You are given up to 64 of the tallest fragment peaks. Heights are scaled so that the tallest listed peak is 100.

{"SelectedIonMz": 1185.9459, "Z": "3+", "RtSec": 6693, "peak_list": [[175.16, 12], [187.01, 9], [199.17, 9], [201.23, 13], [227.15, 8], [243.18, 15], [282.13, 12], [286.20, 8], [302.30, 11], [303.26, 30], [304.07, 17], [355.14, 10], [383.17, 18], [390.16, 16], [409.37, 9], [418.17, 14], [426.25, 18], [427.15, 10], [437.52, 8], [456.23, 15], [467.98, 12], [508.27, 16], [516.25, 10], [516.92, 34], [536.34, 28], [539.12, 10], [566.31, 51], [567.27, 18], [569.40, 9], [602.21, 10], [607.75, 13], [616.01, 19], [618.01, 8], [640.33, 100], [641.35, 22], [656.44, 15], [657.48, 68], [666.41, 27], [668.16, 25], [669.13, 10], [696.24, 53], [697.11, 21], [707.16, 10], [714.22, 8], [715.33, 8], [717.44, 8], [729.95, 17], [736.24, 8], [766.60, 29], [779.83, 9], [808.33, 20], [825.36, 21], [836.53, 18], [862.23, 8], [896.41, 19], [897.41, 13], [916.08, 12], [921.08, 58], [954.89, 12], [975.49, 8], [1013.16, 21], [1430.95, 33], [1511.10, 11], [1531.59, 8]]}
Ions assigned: 175.16: y1, 456.23: y4, 640.33: y6, 825.36: y7, 896.41: y8, 569.40: y10++, 656.44: y12++, 729.95: y13++, 921.08: y17++, 1013.16: y19++, 1430.95: y28++, 1511.10: y29++, 286.20: b3, 536.34: b5, 696.24: b6, 516.92: b10++, 566.31: b11++, 616.01: b12++, 666.41: b13++, 1531.59: b15, 766.60: b15++, 657.48: b13-H2O++, 187.01: a2, 862.23: a8, 808.33: y7-NH3 or y15++, 641.35: y6 M+1, 697.11: b6 M+1, 897.41: y8 M+1
Peptide: VDALHC[+57.0215]PPAAVVTVTPSPEGVFSSLQAK[+57.0215]PSPSPR
Posterior probability: 0.75
Also possible: none
Neutral mass: 3554.816 Da

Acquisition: Cleavage enzyme: trypsin. MS2 fragmentation method: HCD. Fragment tolerance: 0.5 m/z.